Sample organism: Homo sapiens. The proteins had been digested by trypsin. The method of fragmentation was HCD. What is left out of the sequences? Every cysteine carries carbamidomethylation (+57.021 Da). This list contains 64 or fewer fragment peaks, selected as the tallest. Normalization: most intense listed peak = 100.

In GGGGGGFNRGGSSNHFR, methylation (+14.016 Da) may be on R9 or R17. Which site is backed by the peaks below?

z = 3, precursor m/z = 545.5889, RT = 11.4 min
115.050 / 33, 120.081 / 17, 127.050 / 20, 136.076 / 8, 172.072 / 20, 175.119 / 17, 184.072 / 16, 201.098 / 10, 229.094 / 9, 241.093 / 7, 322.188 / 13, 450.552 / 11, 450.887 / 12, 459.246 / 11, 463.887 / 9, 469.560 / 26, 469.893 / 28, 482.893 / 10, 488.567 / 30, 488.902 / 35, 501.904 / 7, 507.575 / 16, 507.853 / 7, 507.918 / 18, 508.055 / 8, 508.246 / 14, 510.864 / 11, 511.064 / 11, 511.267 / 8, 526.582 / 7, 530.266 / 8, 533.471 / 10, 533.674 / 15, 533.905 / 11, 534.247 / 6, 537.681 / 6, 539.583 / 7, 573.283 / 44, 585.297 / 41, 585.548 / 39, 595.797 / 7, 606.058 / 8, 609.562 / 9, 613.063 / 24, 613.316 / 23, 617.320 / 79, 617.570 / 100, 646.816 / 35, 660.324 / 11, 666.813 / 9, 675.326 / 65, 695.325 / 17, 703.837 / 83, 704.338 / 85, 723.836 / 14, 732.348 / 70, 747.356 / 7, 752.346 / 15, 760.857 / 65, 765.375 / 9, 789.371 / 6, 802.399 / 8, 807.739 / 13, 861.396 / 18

Assigned site R9: GGGGGGFNR(me)GGSSNHFR. Fits R9, not R17: y1 at 175.119, y2 at 322.188 and y8 at 861.396.

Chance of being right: 0.99
Ion assignments: b2 at 115.050, imm F at 120.081, b3 at 172.072, y1 at 175.119, a4 at 201.098, b4 at 229.094, y2 at 322.188, y3 at 459.246, y14+++ at 488.567, y14+++ 13C at 488.902, y15+++ at 507.575, y16+++ at 526.582, parent-H2O+++ at 539.583, y11++ at 646.816, y5 at 660.324, y12-NH3++ at 666.813, y12++ at 675.326, y13-NH3++ at 695.325, y13++ at 703.837, y13++ 13C at 704.338, y14-NH3++ at 723.836, y14++ at 732.348, y6 at 747.356, y15-NH3++ at 752.346, y15++ at 760.857, y16++ at 789.371, y8 at 861.396